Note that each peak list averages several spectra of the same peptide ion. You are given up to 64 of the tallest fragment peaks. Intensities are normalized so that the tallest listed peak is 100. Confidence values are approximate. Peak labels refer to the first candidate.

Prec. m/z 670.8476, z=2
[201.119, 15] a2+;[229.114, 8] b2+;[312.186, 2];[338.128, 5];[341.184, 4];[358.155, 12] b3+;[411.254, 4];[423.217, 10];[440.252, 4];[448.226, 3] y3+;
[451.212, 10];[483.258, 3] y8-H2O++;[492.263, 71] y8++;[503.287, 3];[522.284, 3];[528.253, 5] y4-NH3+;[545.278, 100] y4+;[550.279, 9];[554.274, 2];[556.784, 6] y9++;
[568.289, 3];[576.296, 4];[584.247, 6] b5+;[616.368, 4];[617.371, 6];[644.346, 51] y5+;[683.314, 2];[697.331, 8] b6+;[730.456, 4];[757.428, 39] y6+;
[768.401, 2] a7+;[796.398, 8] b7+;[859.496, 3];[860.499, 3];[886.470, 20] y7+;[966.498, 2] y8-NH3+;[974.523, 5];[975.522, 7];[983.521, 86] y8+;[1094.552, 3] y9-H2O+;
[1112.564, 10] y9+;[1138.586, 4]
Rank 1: DIEPEIVPLC(cam)R
Match confidence: 99%
Other possibilities: n/a
PTMs: carbamidomethylation on C10
Chemical formula: C58H97N15O19S
Cleavages seen: 7 of 10
Stretches of unproven order: D1-I2, L9-R11

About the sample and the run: Sample organism: Zea mays. Note that fragmentation was by CID.